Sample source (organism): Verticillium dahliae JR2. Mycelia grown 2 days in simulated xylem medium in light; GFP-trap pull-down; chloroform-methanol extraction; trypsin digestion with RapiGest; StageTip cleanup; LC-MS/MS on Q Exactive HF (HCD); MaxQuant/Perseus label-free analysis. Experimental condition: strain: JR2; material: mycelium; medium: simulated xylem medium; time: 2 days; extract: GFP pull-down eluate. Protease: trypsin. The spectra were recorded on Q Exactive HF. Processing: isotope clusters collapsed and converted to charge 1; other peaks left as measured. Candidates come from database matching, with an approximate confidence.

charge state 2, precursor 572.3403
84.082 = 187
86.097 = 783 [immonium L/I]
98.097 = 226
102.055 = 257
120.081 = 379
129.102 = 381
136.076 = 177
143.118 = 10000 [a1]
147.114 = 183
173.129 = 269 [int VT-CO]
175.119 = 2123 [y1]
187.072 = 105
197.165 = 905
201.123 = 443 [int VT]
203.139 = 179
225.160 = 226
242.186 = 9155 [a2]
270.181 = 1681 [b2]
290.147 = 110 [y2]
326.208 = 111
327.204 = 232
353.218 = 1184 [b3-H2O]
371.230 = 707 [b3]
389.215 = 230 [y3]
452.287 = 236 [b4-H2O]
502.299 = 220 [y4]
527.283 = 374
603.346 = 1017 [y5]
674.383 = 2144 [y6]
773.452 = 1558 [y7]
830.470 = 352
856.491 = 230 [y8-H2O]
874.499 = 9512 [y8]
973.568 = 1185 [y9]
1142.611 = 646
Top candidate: (+57.02)-LVTVATLVDR, 85%
Precursor error: +0.1 ppm
Share of listed intensity explained: 90%
Cleavages seen: 9 of 9